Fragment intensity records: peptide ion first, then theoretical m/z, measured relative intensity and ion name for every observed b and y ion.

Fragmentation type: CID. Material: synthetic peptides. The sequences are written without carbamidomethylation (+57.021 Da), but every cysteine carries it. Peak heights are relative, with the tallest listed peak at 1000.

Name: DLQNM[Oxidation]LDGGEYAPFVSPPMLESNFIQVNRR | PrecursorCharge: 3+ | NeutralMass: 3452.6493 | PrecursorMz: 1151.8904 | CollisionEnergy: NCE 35
Peak m/z | norm. int. | annotation
445.26 | 10 | y3
471.22 | 10 | b4
523.80 | 10 | y8²⁺
544.33 | 10 | y4
567.31 | 20 | y9²⁺
618.26 | 30 | b5
631.83 | 30 | y10²⁺
672.39 | 10 | y5
688.38 | 60 | y11²⁺
731.34 | 20 | b6
753.90 | 30 | y12²⁺
802.42 | 70 | y13²⁺
846.37 | 30 | b7
850.95 | 790 | y14²⁺
894.46 | 1000 | y15²⁺
903.39 | 90 | b8
932.54 | 20 | y7
944.00 | 30 | y16²⁺
960.41 | 40 | b9
1017.53 | 60 | y17²⁺
1046.59 | 30 | y8
1066.06 | 760 | y18²⁺
1089.45 | 60 | b10
1101.58 | 250 | y19²⁺
1133.62 | 80 | y9
1183.11 | 190 | y20²⁺
1247.63 | 30 | y21²⁺
1252.52 | 50 | b11
1276.14 | 30 | y22²⁺
1304.65 | 130 | y23²⁺
1323.55 | 160 | b12
1362.17 | 170 | y24²⁺
1375.74 | 10 | y11
1418.71 | 80 | y25²⁺
1420.60 | 30 | b13
1506.78 | 50 | y12
1549.25 | 20 | y27²⁺
1567.67 | 20 | b14
1603.84 | 20 | y13
1666.74 | 90 | b15
1669.82 | 30 | y29²⁺
1753.77 | 60 | b16
1787.92 | 10 | y15
//

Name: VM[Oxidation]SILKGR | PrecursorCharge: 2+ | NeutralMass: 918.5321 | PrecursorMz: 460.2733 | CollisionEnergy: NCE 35
Peak m/z | norm. int. | annotation
175.12 | 48 | y1
232.14 | 119 | y2
247.11 | 167 | b2
334.14 | 71 | b3
337.22 | 143 | y6²⁺
360.24 | 190 | y3
410.74 | 548 | y7²⁺
447.23 | 71 | b4
473.32 | 310 | y4
560.31 | 24 | b5
586.40 | 143 | y5
673.44 | 1000 | y6
745.43 | 24 | b7
//

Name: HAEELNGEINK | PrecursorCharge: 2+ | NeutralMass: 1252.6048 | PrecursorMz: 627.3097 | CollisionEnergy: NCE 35
Peak m/z | norm. int. | annotation
209.10 | 310 | b2
261.16 | 140 | y2
338.15 | 60 | b3
374.24 | 160 | y3
376.17 | 10 | b7²⁺
440.69 | 20 | b8²⁺
467.19 | 130 | b4
503.28 | 20 | y4
560.30 | 120 | y5
580.27 | 180 | b5
674.35 | 200 | y6
694.32 | 130 | b6
751.34 | 50 | b7
787.43 | 240 | y7
880.38 | 430 | b8
916.47 | 300 | y8
993.46 | 420 | b9
1045.52 | 1000 | y9
1107.51 | 180 | b10
1116.55 | 490 | y10
//

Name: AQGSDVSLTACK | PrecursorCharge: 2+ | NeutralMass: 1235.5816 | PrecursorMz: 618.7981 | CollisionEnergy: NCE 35
Peak m/z | norm. int. | annotation
200.10 | 130 | b2
257.12 | 30 | b3
307.14 | 70 | y2
344.16 | 30 | b4
378.18 | 120 | y3
459.18 | 60 | b5
479.23 | 270 | y4
490.74 | 10 | y9²⁺
519.25 | 50 | y10²⁺
558.25 | 110 | b6
583.28 | 110 | y11²⁺
592.31 | 260 | y5
645.28 | 30 | b7
679.34 | 520 | y6
758.37 | 70 | b8
778.41 | 180 | y7
859.42 | 50 | b9
893.44 | 140 | y8
930.45 | 30 | b10
980.47 | 120 | y9
1037.49 | 1000 | y10
1090.48 | 50 | b11
//

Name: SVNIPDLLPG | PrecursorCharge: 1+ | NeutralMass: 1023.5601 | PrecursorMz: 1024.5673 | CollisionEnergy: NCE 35
Peak m/z | norm. int. | annotation
611.34 | 100 | y6
739.40 | 140 | b7
838.47 | 20 | y8
852.48 | 1000 | b8
949.54 | 90 | b9
//

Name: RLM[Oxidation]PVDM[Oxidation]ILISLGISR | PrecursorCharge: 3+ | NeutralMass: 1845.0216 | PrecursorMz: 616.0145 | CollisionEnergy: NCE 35
Peak m/z | norm. int. | annotation
175.12 | 10 | y1
257.64 | 20 | b4²⁺
262.15 | 151 | y2
270.19 | 20 | b2
364.69 | 30 | b6²⁺
373.23 | 61 | y7²⁺
375.24 | 344 | y3
417.23 | 61 | b3
429.77 | 81 | y8²⁺
432.26 | 959 | y4
438.21 | 61 | b7²⁺
486.32 | 121 | y9²⁺
494.75 | 313 | b8²⁺
514.28 | 61 | b4
545.34 | 323 | y5
551.29 | 697 | b9²⁺
559.83 | 212 | y10²⁺
607.84 | 1000 | b10²⁺
632.37 | 424 | y6
651.35 | 232 | b11²⁺
666.88 | 40 | y12²⁺
707.89 | 354 | b12²⁺
715.41 | 71 | y13²⁺
728.38 | 141 | b6
736.40 | 515 | b13²⁺
745.46 | 475 | y7
788.93 | 81 | y14²⁺
792.95 | 424 | b14²⁺
836.46 | 212 | b15²⁺
845.47 | 20 | y15²⁺
858.54 | 252 | y8
875.41 | 101 | b7
971.62 | 61 | y9
988.50 | 131 | b8
1101.58 | 71 | b9
1118.66 | 10 | y10
//

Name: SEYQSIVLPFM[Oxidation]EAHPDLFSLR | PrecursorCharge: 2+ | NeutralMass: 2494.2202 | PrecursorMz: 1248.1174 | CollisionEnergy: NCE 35
Peak m/z | norm. int. | annotation
375.24 | 20 | y3
380.15 | 20 | b3
508.20 | 40 | b4
522.30 | 30 | y4
592.81 | 20 | y10²⁺
595.24 | 20 | b5
635.39 | 250 | y5
666.32 | 20 | y11²⁺
708.32 | 50 | b6
750.41 | 30 | y6
788.38 | 60 | y13²⁺
807.39 | 70 | b7
844.93 | 40 | y14²⁺
847.47 | 620 | y7
894.46 | 60 | y15²⁺
920.47 | 70 | b8
930.93 | 20 | b16²⁺
951.00 | 30 | y16²⁺
984.53 | 220 | y8
994.52 | 50 | y17²⁺
1017.53 | 20 | b9
1055.56 | 90 | y9
1058.55 | 20 | y18²⁺
1061.00 | 20 | b18²⁺
1104.52 | 10 | b19²⁺
1140.08 | 110 | y19²⁺
1161.06 | 20 | b20²⁺
1164.59 | 30 | b10
1184.61 | 140 | y10
1204.60 | 60 | y20²⁺
1311.63 | 30 | b11
1331.64 | 30 | y11
1440.67 | 20 | b12
1478.71 | 50 | y12
1511.71 | 380 | b13
1575.76 | 1000 | y13
1648.77 | 240 | b14
1688.85 | 300 | y14
1787.91 | 160 | y15
1860.85 | 70 | b16
1901.00 | 20 | y16
//